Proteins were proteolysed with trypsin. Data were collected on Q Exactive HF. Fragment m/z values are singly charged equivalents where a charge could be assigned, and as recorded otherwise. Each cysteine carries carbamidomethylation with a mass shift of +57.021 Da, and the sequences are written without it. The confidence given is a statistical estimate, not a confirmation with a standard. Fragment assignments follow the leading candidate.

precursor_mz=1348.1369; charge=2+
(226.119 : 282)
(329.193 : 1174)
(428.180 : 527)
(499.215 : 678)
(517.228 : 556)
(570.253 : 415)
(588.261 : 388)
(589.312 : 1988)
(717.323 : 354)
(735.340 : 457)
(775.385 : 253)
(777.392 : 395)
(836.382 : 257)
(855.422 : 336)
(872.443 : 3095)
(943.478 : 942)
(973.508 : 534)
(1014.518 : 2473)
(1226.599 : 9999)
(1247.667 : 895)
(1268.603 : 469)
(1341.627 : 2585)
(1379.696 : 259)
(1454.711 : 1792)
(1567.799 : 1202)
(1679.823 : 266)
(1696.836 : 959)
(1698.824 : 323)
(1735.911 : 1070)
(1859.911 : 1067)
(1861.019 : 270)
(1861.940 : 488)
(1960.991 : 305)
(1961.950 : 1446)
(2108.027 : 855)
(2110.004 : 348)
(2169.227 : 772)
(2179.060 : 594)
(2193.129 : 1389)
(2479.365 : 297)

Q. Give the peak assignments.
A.
mz,ion
329.193,y3
428.180,b5-18
499.215,b6-18
517.228,b6
570.253,b7-18
588.261,b7
589.312,y5
717.323,b8-18
735.340,b8
775.385,y6
836.382,b9
855.422,y7-17
872.443,y7
943.478,y8
1014.518,y9
1226.599,y11
1341.627,y12
1454.711,y13
1567.799,y14
1679.823,y15-17
1696.836,y15
1859.911,y16
2108.027,y18
2179.060,y19

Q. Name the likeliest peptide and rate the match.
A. ADATSAAFTYELLDPDAAPWPYPGR
Certainty: 99%